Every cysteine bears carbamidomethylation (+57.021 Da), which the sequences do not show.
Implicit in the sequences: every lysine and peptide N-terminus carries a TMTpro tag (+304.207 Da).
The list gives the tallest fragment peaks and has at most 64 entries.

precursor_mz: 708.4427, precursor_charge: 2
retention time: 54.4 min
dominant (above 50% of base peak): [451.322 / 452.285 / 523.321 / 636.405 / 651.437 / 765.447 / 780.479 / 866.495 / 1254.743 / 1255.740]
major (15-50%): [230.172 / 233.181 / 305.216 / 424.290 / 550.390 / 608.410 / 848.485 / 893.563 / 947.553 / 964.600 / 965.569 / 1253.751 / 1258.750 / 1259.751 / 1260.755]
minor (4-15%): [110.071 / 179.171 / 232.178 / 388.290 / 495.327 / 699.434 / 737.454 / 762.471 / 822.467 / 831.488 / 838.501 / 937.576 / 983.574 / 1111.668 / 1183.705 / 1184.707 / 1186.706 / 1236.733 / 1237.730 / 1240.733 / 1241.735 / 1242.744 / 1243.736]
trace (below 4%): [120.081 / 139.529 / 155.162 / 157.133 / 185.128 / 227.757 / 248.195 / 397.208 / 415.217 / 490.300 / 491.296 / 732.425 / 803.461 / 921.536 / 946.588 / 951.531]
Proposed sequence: FAIETVK
Confidence: confident
Could also be: none close
Mods: only the fixed ones | Elemental formula: C54[13C]14H112N10[15N]4O17 | Calculated mass: 1414.8681 Da | Error: +1.9 ppm | Explained intensity: 65% | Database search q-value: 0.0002 | Protein's organism: Homo sapiens | Order not shown by the fragments: none
Marked peaks: [(120.081, "F immonium"), (157.133, "int AI-CO"), (185.128, "int AI"), (305.216, "tag ion"), (415.217, "int AIET"), (424.290, "a1+"), (451.322, "y1+"), (452.285, "b1+"), (495.327, "a2+"), (523.321, "b2+"), (550.390, "y2+"), (608.410, "a3+"), (636.405, "b3+"), (651.437, "y3+"), (699.434, "precursor-H2O++"), (737.454, "a4+"), (762.471, "y4-H2O+"), (765.447, "b4+"), (780.479, "y4+"), (838.501, "a5+"), (848.485, "b5-H2O+"), (866.495, "b5+"), (893.563, "y5+"), (937.576, "a6+"), (946.588, "y6-H2O+"), (947.553, "b6-H2O+"), (964.600, "y6+"), (965.569, "b6+")]

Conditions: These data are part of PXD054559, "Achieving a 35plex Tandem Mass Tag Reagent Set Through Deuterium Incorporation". organism=Homo sapiens. Conditions of this sample: material: cells. The protease used was trypsin. Fragmentation was done with HCD.